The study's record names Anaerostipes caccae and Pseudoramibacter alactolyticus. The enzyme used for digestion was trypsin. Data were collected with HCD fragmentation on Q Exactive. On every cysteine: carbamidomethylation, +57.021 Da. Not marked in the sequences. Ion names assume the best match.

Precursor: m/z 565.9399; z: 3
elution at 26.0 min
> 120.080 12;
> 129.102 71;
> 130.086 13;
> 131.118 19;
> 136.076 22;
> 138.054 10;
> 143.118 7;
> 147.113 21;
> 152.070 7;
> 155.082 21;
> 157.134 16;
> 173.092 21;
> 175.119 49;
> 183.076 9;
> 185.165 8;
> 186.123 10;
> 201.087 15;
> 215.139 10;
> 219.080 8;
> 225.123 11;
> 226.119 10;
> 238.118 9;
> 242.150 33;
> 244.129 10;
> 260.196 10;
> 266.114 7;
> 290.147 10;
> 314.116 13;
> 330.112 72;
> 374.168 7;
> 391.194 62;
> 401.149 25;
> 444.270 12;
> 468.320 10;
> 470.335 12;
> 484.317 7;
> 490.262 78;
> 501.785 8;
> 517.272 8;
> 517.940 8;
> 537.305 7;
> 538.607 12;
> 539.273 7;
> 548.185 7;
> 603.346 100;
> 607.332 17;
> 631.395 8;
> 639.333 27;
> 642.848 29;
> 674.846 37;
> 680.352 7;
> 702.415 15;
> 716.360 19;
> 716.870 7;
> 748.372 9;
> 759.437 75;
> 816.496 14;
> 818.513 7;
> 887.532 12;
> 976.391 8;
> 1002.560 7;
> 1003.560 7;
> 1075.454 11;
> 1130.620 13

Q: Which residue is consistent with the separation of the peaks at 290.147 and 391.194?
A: Observed difference: 101.047. Matching residue: threonine (T). Residue mass: 101.048.

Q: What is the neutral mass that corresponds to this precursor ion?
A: 1694.798 Da; that is (m/z − 1.00728) times 3.

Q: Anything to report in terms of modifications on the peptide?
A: Yes. Mods: oxidation on M3 and oxidation on M5.

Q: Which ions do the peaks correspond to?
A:
y_1 +R 175.119
y_2 +D 290.147
y_3 +T 391.194
y_4 +V 490.262
y_5 +L 603.346
y_6 +V 702.415
y_7 +G 759.437
y_8 +K 887.532
y_8++ 444.270
y_9 +D 1002.560
y_9++ 501.785
y_10++ +A 537.305
y_11 +G 1130.620
y_12++ +M[Oxidation] 639.333
y_13++ +A 674.846
y_14++ +M[Oxidation] 748.372
b_2 +EA 201.087
y_3-NH3 374.168
y_12-CH4SO++ 607.332
y_13-CH4SO++ 642.848
b_2-H2O 183.076
b_3-H2O 330.112
b_4-H2O 401.149
b_5-H2O 548.185
b_10-H2O 976.391
b_11-H2O 1075.454
a_2 173.092
KG internal 186.123
AM[Oxidation] internal 219.080
DK internal 244.129
y_9 isotope 1003.560

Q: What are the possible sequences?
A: EAM[Oxidation]AM[Oxidation]GADKGVLVTDR
Confidence: 0.99

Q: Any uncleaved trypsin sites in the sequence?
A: Cleavage was missed after K9, for a total of 1.